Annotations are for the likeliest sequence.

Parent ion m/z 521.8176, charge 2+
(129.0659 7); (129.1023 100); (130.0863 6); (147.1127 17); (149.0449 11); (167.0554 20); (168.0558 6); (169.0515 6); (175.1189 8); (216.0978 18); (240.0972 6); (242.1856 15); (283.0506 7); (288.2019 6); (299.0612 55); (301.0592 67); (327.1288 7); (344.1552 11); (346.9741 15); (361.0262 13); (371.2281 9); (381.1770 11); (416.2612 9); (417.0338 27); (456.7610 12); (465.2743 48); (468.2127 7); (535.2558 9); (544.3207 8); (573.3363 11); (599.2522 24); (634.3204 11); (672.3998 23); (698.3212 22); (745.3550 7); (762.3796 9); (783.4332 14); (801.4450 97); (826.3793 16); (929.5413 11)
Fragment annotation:
- 129.1023: y1-H2O
- 801.4450: y7
- 465.2743: y8++
- 672.3998: y6
- 147.1127: y1
- 242.1856: b2
- 783.4332: b7
- 456.7610: y8-NH3++
- 573.3363: y5
- 929.5413: y8
- 371.2281: b3
- 130.0863: y1-NH3
Ranking: {"IKEVNQALK": 0.99}
Mods: none | Share of listed intensity explained: 46% | Organism: Homo sapiens

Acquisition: The biological source of the sample is Homo sapiens. Fragmentation method: HCD.